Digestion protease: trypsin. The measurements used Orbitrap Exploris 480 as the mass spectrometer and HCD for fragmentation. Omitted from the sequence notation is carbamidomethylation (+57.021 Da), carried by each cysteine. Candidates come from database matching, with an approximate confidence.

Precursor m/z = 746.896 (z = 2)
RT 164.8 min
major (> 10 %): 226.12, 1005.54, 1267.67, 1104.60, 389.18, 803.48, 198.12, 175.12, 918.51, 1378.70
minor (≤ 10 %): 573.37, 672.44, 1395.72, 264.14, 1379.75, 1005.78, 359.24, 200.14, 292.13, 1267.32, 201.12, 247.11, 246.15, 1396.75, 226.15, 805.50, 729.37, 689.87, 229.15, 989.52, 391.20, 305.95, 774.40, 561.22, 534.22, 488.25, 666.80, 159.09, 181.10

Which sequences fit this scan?
PQYVSDMVTLIAR [very high]

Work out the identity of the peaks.
ion	m/z
y1	175.12
a2	198.12
internal-VT	201.12
b2	226.12
y2	246.15
internal-QY	292.13
y3	359.24
b3	389.18
internal-QYV	391.20
b4	488.25
y5	573.37
y6	672.44
y7	803.48
y8	918.51
y9	1005.54
y10	1104.60
y11	1267.67
y12-NH3	1378.70
y12	1395.72

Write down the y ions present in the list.
y1, y2, y3, y5, y6, y7, y8, y9, y10, y11 and y12.

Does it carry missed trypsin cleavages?
The peptide contains none.

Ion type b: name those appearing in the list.
b2, b3 and b4.